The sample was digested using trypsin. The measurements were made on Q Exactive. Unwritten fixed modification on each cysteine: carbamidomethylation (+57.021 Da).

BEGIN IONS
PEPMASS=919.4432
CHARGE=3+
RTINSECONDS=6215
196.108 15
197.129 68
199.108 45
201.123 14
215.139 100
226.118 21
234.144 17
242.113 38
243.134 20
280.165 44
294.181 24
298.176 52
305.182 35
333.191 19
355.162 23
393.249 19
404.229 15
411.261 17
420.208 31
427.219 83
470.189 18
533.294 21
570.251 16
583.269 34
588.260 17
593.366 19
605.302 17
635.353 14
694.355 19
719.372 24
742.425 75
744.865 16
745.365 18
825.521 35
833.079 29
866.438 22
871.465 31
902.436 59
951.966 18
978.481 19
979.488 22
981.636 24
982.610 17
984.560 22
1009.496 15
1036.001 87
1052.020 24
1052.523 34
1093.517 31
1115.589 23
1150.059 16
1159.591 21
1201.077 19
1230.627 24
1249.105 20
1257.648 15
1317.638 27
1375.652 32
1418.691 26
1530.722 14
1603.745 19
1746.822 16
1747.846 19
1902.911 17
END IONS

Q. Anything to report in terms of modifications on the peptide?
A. No, none.

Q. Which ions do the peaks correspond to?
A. 1036.001 y17(2+), 427.219 internal PTLD, 242.113 b3-H2O, 305.182 y3, 1052.523 y8, 583.269 internal PQEID, 1375.652 y11, 420.208 y4, 1093.517 y18(2+), 719.372 y6, 355.162 internal PQE, 866.438 y7, 533.294 y5, 1249.105 y21(2+), 978.481 y16-H2O(2+), 1603.745 y13, 470.189 internal DPQE, 745.365 y12(2+) M+1, 234.144 y2, 744.865 y12(2+), 1150.059 y19(2+)

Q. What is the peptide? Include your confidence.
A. GTTPTLDPQEIDIGEHWFWLDASK
Confidence: 99%
Probable co-eluting peptide: EIPVTISIGVAEQTSDMLEPTHFIK, charge 3, m/z 919.15; its peaks: 243.134 b2, 742.425 y6, 871.465 y7, 1115.589 y9, 1418.691 y12